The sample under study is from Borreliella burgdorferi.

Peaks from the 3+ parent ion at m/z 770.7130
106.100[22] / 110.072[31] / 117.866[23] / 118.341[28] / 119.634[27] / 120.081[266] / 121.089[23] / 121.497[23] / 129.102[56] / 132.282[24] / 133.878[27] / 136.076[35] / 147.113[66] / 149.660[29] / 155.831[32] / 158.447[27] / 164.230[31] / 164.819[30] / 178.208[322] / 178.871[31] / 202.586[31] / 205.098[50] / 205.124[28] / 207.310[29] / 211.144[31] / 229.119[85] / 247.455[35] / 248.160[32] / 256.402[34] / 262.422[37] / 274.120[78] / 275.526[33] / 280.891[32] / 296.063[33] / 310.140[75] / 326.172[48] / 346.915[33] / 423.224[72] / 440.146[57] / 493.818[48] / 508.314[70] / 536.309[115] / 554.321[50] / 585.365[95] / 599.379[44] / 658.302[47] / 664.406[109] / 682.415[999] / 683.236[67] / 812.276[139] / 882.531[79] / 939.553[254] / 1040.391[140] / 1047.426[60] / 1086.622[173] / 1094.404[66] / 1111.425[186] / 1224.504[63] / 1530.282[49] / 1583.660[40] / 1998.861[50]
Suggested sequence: M[+15.9949]YENEELDAIFGSIPPDLIK, probability 0.99
PTMs: oxidation on M1
Formula: C104H160N22O35S
Calculated monoisotopic mass: 2309.1137 Da
Error: +1.5 ppm
Cleavages seen: 11 of 19
Order not fixed by the main ion series: M1-E3, N4-E5, L7-D8, S13-I14, P16-I19
Annotated peaks: y6 = 682.415, imm. F = 120.081, y9 = 939.553, b9 = 1111.425, y10 = 1086.622, b8 = 1040.391, b6 = 812.276, int(PPDLI) = 536.309, y6-H2O = 664.406, y5 = 585.365, int(LD) = 229.119, y8 = 882.531, int(PPD) = 310.140, int(IPPD) = 423.224, b5 = 683.236, y1 = 147.113, b9-NH3 = 1094.404, b10 = 1224.504, b9-CH4SO = 1047.426, b3 = 440.146, y1-H2O = 129.102, int(FG) = 205.098, int(PDL) = 326.172, imm. Y = 136.076, int(IP) = 211.144